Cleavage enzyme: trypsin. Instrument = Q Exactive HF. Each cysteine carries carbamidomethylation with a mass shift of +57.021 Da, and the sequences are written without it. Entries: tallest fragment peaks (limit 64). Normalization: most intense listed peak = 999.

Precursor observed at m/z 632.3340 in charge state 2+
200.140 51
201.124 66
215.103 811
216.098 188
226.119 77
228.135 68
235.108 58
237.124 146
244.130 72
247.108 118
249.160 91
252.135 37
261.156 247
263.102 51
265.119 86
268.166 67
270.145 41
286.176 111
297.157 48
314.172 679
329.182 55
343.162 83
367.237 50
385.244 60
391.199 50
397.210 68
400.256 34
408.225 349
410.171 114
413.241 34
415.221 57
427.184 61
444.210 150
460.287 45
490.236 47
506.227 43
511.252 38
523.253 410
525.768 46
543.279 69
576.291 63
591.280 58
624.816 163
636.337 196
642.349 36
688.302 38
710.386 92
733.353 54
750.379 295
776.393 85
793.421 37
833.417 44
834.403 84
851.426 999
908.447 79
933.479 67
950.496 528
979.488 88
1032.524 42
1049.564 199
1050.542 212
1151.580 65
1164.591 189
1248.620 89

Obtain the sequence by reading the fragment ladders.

The precursor appears at m/z 632.3340 with charge 2+; its neutral mass is 1262.653 Da.

y series (read from the C-terminus; start 19.018, water plus a proton):
y2 261.156: +242.138 = a gap consistent with E + L/I, or K + N
y3 408.225: +147.069 = F
y4 523.253: +115.028 = D
y5 636.337: +113.084 = L/I
y6 750.379: +114.042 = N
y7 851.426: +101.047 = T
y8 950.496: +99.070 = V
y9 1049.564: +99.068 = V
y10 1164.591: +115.027 = D
The gap from the last y ion to the whole peptide (MH+) is 99.07, which corresponds to V

Beginning at a proton (1.007), read the b ions from the N-terminus:
b2 215.103: +214.096 = a gap consistent with D + V
b3 314.172: +99.069 = V
b4 413.241: +99.069 = V

These steps get as far as VDVVTNLDF[242.138], leaving the gaps open. L is written for L/I.

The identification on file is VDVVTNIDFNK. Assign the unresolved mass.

NK accounts for the 242.138 gap (calc. 242.138).
The whole peptide comes to 1262.651 Da, against 1262.653 measured.

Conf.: 99%
Peak identities: int(NI-CO) at 200.14, int(VT) at 201.12, b2 at 215.10, int(TN) at 216.10, int(NI) at 228.14, int(DF-CO) at 235.11, y2-NH3 at 244.13, y2 at 261.16, int(DF) at 263.10, a3 at 286.18, b3 at 314.17, int(TNI) at 329.18, int(NID) at 343.16, a4 at 385.24, y3-NH3 at 391.20, y3 at 408.23, b4 at 413.24, int(DVVT) at 415.22, int(TNID) at 444.21, y4-NH3 at 506.23, y4 at 523.25, y5 at 636.34, y6-NH3 at 733.35, y6 at 750.38, y7-H2O at 833.42, y7-NH3 at 834.40, y7 at 851.43, y8 at 950.50, y9 at 1049.56, y10 at 1164.59